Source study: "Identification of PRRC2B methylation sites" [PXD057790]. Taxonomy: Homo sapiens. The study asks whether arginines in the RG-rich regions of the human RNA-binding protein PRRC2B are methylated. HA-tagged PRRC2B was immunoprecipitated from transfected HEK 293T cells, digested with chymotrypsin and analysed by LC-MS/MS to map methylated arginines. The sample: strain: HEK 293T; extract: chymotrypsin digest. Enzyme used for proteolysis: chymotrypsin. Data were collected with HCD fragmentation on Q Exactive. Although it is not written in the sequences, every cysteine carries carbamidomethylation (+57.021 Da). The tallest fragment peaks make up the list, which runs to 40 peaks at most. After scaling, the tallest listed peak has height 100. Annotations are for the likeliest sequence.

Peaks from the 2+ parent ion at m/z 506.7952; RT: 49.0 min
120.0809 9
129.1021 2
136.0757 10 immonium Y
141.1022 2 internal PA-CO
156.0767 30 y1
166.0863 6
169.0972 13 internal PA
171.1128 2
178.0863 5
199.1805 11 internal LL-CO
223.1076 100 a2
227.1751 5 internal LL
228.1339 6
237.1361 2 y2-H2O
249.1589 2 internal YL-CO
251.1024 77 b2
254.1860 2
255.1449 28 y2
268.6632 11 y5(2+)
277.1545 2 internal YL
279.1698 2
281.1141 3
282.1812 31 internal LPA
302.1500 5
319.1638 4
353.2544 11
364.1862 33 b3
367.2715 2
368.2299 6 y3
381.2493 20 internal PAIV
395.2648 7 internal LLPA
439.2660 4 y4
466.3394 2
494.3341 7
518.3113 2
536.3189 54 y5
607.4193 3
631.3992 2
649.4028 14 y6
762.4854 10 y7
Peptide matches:
1. SYLLPAIVH [very strong, 99%]
Mods: none
Share of listed intensity explained: 86%
Cleavages seen: 7 of 8
Organism: Homo sapiens
Neutral mass: 1011.576 Da
Termini: one end was not made by the enzyme